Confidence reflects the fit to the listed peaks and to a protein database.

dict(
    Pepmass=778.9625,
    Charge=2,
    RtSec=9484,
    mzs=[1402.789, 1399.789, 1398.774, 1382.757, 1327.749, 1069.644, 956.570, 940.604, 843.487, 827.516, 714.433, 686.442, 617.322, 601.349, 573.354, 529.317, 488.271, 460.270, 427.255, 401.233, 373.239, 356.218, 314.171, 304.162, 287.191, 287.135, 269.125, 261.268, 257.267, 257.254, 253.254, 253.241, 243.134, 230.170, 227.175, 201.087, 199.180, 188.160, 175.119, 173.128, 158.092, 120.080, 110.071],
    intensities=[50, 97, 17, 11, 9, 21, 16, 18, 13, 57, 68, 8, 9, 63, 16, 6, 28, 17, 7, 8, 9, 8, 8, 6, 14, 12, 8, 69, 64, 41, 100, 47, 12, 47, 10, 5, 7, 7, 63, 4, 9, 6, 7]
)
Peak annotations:
* 175.119 = y1 +R
* 843.487 = y6
* 956.570 = y7 +I
* 601.349 = b3 +(+229.16)-LEE
* 714.433 = b4 +I
* 827.516 = b5 +L
* 158.092 = y1-NH3
* 573.354 = a3
* 356.218 = internal EIL
* 110.071 = H immonium
* 230.170 = whole tag
Suggested sequence: (+229.16)-LEEILHYVRR
Posterior probability: 85%
Formula: C68[13C]4H118N19[15N]O18 | Monoisotopic mass: 1555.9038 Da | Precursor mass error: +4.3 ppm | Share of listed intensity explained: 33% | Bond coverage: 4 of 9 | Source protein: Uncharacterized protein (MGAL_10B002628, A0A8B6BIJ8) | Residues: 16-25 | Precursor neutral mass: 1555.910 Da | Order taken from the database: L1-E3, H6-R9

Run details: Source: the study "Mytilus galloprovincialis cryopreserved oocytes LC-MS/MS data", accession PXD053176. Sample from Mytilus galloprovincialis. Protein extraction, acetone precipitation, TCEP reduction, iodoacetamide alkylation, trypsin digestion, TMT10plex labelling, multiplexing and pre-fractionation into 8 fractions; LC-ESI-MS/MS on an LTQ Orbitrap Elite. Sample details: material: oocytes; multiplexed conditions: seawater control, DMSO 1.5 M, ethylene glycol 1.5 M, each cryoprotectant with flash freezing or monitored slow freezing; fraction: 5. Protease for the digest: trypsin. Acquisition instrument: LTQ Orbitrap Elite.